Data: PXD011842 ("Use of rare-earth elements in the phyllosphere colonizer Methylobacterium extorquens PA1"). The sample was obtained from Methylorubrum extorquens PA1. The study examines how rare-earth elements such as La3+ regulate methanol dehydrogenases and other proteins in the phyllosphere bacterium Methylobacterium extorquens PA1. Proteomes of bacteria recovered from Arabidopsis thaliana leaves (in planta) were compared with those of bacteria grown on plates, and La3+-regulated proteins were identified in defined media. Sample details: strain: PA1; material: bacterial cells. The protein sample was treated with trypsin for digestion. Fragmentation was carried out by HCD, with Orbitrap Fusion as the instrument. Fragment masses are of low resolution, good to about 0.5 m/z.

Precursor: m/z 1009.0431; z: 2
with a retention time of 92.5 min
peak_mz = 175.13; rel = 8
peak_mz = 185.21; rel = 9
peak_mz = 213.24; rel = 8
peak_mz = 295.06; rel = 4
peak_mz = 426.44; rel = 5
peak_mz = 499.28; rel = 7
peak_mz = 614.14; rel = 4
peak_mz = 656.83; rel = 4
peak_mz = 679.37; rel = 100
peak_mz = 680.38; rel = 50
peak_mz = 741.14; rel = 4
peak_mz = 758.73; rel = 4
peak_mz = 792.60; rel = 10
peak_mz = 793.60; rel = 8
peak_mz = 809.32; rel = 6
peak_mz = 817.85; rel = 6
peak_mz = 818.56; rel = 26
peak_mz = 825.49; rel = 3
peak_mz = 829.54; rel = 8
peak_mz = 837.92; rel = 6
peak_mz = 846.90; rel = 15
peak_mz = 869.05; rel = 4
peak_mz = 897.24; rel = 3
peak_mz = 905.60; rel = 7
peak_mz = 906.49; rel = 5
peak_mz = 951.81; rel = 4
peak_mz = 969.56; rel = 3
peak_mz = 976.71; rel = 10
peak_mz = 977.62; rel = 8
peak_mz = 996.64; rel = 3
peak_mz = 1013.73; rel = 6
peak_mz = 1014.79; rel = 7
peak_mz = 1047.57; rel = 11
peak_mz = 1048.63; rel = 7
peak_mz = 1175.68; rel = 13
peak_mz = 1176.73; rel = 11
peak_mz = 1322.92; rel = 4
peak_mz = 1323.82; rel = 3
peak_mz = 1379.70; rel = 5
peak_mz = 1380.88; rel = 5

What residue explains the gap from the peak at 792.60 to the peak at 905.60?
The spacing comes out at 113.00. That corresponds to leucine or isoleucine (L/I), residue mass 113.08.

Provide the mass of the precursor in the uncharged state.
The neutral mass is 2016.072 Da, from (m/z − 1.00728) × 2.

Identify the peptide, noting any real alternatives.
- LVLGPGTGFGAAALIPYEDR	99%

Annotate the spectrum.
mz,ion
175.13,y1+
679.37,y5+
792.60,y6+
905.60,y7+
976.71,y8+
1047.57,y9+
1175.68,y11+
1379.70,y13+
741.14,y14++
846.90,y17++
213.24,b2+
825.49,b9-NH3+
185.21,a2+
1013.73,a12+
680.38,y5+ 13C
906.49,y7+ 13C
1048.63,y9+ 13C
1176.73,y11+ 13C

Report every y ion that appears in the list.
y1, y5, y6, y7, y8, y9, y11, y13, y14 and y17.

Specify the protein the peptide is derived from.
Glucokinase (KEC54_25330, A0AAX3WE28), residues 133 to 152; number of other genes with the same peptide: 2.